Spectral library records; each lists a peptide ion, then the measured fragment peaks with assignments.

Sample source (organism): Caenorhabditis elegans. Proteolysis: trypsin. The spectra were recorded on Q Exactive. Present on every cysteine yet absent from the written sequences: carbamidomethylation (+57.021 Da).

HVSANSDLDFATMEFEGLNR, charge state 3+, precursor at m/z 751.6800
<peaks>
939.416 , 100 = b9
210.025 , 98
735.379 , 72 = y6
864.420 , 67 = y7
459.267 , 58 = y4
753.424 , 50
1096.503 , 43 = y9
995.452 , 38 = y8
711.300 , 38 = b7
178.053 , 37
588.309 , 35 = y5
1086.485 , 20 = b10
1167.540 , 19 = y10
976.504 , 18
1157.521 , 17 = b11
610.831 , 16
824.391 , 16 = b8
470.210 , 15 = b9^2
1240.559 , 15 = b12-18
1220.652 , 15
175.119 , 15 = y1
237.134 , 14 = b2
289.162 , 14 = y2
355.161 , 14
209.140 , 8 = a2
1149.546 , 8
229.119 , 8 = internal DL
302.149 , 8
244.164 , 8
544.244 , 8
620.782 , 7 = b12-18^2
541.347 , 7
509.250 , 7 = b5
629.792 , 7 = b12^2
205.101 , 6
468.243 , 6
807.366 , 6 = b8-17
402.247 , 6 = y3
847.407 , 6
579.264 , 6 = b11^2
</peaks>
How sure: confident, 99%

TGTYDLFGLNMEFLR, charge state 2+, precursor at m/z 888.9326
<peaks>
979.503 , 100 = y8
1126.571 , 97 = y9
136.075 , 46 = imm(Y)
283.144 , 38
1239.668 , 32 = y10
1354.693 , 28 = y11
175.119 , 19 = y1
915.429 , 18
809.398 , 17 = y6
210.025 , 16
1028.513 , 16
998.487 , 16
548.282 , 13
745.403 , 12
1305.670 , 12
1712.053 , 12
853.918 , 11
435.273 , 10 = y3
159.076 , 10 = b2
653.382 , 10
401.296 , 10
260.123 , 9 = b3
242.152 , 9
129.102 , 9
484.401 , 9
355.068 , 8
474.194 , 8
269.127 , 8
228.134 , 7 = internal LN
</peaks>
How sure: confident, 99%

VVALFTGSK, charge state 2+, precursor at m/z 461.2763
<peaks>
72.082 , 100 = imm(V)
86.097 , 74 = imm(L/I)
359.028 , 56
171.149 , 52 = a2
185.165 , 34
120.081 , 30 = imm(F)
129.102 , 23 = y1-18
429.089 , 20
723.403 , 19 = y7
199.144 , 19 = b2
709.350 , 17
84.081 , 16 = imm(K-17)
213.160 , 13
580.308 , 9
629.300 , 7
539.284 , 7 = y5
572.280 , 5
341.015 , 5
392.213 , 4 = y4
468.285 , 4
679.375 , 4
822.433 , 4
243.132 , 4
322.187 , 4
291.165 , 4 = y3
445.118 , 4
301.141 , 3
485.249 , 3
652.362 , 3 = y6
249.128 , 3
417.244 , 2
691.339 , 2
513.746 , 1
751.397 , 1
</peaks>
How sure: confident, 99%